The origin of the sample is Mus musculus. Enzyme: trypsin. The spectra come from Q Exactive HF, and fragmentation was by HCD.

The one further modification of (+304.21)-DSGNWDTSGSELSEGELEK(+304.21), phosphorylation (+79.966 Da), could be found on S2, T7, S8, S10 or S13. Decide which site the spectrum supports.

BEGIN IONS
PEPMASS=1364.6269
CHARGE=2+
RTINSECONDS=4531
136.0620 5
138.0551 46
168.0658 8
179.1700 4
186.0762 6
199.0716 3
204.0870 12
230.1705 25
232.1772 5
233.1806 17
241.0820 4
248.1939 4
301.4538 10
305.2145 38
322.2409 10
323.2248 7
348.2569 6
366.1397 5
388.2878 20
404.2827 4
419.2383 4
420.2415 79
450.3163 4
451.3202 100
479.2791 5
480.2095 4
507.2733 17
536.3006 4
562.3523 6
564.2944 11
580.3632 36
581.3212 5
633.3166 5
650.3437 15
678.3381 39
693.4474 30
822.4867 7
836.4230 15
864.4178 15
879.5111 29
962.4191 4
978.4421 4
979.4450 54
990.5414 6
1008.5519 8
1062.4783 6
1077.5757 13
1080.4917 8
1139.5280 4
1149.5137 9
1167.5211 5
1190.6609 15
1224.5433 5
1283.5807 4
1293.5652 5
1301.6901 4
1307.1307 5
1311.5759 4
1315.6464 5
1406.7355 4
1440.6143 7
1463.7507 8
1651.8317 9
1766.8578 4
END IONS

It is S13, and not S10, that fits b10 at 1311.5759 and b11 at 1440.6143. The fragment evidence, b8 at 1167.5211, b9 at 1224.5433 and b11 at 1440.6143, agrees with S13 but not with S8. The modification must be on S13, not on T7, to fit b7 at 1080.4917, b8 at 1167.5211 and b11 at 1440.6143. The modification is placed on S13, which gives (+304.21)-DSGNWDTSGSELS(+79.97)EGELEK(+304.21).

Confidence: 0.99
Peak assignments: {"305.2145": "whole tag", "420.2415": "b1", "451.3202": "y1", "479.2791": "a2", "507.2733": "b2", "536.3006": "a3", "562.3523": "y2-H2O", "564.2944": "b3", "580.3632": "y2", "650.3437": "a4", "678.3381": "b4", "693.4474": "y3", "822.4867": "y4", "836.4230": "a5", "864.4178": "b5", "879.5111": "y5", "962.4191": "b6-NH3", "979.4450": "b6", "990.5414": "y6-H2O", "1008.5519": "y6", "1062.4783": "b7-H2O", "1077.5757": "y7-H3PO4", "1080.4917": "b7", "1139.5280": "a8", "1149.5137": "b8-H2O", "1167.5211": "b8", "1190.6609": "y8-H3PO4", "1224.5433": "b9", "1283.5807": "a10", "1293.5652": "b10-H2O", "1311.5759": "b10", "1315.6464": "precursor-H3PO4(2+)", "1406.7355": "y10-H3PO4", "1440.6143": "b11", "1463.7507": "y11-H3PO4", "1651.8317": "y13-H3PO4", "1766.8578": "y14-H3PO4"}